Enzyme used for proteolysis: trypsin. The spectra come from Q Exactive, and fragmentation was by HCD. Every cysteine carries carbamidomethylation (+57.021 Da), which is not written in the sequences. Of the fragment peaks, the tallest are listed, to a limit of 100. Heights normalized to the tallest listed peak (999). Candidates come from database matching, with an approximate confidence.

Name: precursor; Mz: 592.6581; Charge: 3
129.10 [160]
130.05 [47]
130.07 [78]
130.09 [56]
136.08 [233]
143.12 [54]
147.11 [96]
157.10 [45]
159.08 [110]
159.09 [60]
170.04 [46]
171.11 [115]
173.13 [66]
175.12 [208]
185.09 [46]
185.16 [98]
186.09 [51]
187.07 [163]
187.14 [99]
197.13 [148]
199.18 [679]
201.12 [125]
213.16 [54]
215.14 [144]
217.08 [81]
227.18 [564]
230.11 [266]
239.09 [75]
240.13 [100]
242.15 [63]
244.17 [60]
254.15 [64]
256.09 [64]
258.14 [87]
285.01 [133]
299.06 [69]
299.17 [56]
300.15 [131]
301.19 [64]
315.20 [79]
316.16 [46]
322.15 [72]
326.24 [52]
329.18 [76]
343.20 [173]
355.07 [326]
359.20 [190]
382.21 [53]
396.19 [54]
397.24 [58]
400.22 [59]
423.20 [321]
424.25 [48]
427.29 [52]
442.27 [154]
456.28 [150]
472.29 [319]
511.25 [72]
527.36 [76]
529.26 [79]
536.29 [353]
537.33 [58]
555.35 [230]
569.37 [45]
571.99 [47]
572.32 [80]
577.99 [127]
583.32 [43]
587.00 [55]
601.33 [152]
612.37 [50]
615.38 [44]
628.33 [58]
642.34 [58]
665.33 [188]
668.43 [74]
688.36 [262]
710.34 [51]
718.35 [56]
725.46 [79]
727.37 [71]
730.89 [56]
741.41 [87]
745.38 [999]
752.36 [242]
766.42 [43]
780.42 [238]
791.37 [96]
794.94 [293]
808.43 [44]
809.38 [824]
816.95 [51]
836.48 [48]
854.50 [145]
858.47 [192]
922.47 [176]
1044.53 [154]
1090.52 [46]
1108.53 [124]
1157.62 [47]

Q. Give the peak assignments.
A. 175.12 y1 +R, 322.15 y2 +M[Oxidation], 423.20 y3 +T, 536.29 y4 +L, 665.33 y5 +E, 752.36 y6 +S, 809.38 y7 +G, 922.47 y8 +I, 1108.53 y10 +GQ[Deamidated], 227.18 b2 +IL, 326.24 b3 +V, 427.29 b4 +T, 555.35 b6 +GA, 668.43 b7 +L, 725.46 b8 +G, 854.50 b9 +Q[Deamidated], 359.20 y3-CH4SO, 472.29 y4-CH4SO, 601.33 y5-CH4SO, 688.36 y6-CH4SO, 745.38 y7-CH4SO, 791.37 y7-H2O, 396.19 y7-H2O++, 858.47 y8-CH4SO, 1044.53 y10-CH4SO, 1090.52 y10-H2O, 1157.62 y11-CH4SO, 537.33 b6-H2O, 836.48 b9-H2O, 199.18 a2, 527.36 a6, 230.11 int TGA, 240.13 int VTG-H2O, 242.15 int GAL, 258.14 int VTG, 299.17 int GALG, 300.15 int LGQ[Deamidated], 329.18 int VTGA, 343.20 int TGAL

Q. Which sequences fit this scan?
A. ILVTGALGQ[Deamidated]IGSELTM[Oxidation]R
Estimated confidence: almost certain

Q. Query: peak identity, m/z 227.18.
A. The peak at m/z 227.18 is assigned to b2, which represents the first 2 residues (IL), charge 1+.

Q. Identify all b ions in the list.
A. b2, b3, b4, b6, b7, b8 and b9.